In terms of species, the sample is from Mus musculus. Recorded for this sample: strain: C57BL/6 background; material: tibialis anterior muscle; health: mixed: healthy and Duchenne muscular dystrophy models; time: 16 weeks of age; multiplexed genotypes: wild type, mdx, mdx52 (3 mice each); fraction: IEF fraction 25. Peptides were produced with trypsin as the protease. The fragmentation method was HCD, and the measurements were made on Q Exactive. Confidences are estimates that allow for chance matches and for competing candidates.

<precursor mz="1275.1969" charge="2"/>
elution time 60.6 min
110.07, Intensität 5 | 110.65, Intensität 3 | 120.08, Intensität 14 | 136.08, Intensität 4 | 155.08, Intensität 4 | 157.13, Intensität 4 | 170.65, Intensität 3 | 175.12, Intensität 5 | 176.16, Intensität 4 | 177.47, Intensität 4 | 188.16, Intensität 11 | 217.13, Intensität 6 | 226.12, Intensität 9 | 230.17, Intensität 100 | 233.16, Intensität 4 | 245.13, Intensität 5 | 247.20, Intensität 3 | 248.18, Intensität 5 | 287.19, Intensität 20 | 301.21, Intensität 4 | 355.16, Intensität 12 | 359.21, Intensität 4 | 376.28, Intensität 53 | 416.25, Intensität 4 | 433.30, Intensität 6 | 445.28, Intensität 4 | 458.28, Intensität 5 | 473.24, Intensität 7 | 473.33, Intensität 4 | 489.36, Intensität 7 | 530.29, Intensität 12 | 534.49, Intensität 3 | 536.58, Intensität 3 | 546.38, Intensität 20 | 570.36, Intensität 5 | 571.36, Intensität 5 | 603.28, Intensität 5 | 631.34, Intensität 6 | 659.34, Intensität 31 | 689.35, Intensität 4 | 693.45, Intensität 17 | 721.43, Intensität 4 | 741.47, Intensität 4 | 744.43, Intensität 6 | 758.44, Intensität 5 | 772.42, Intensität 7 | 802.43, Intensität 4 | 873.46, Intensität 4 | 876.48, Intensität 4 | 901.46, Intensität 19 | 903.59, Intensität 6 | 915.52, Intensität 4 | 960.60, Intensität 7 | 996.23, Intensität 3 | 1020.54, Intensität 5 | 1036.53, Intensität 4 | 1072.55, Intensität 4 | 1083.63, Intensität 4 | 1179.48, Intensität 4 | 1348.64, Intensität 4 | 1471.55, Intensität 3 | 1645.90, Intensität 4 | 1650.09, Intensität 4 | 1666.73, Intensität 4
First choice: [TMT6plex]-GWGELEFGAGDLQGPLFGLK[TMT6plex]
Estimated confidence: near certain, 99%
Not ruled out: none
PTMs: a TMT 6/10/11-plex tag on the N-terminus and a TMT 6/10/11-plex tag on K20 | Chemical formula: C114[13C]8H183N25[15N]2O32 | Theoretical neutral mass: 2548.3732 Da | Share of listed intensity explained: 61% | Protein match: DnaJ homolog subfamily C member 11 (Dnajc11, Q5U458) | Taxon: Mus musculus | Precursor neutral mass: 2548.379 Da
Labelled peaks: {"376.28": "y1", "489.36": "y2", "546.38": "y3", "693.45": "y4", "903.59": "y6", "960.60": "y7", "287.19": "b1", "530.29": "b3", "659.34": "b4", "772.42": "b5", "901.46": "b6", "1348.64": "b11", "445.28": "a2", "631.34": "a4", "744.43": "a5", "155.08": "int. GP", "120.08": "F immonium", "230.17": "cleaved tag"}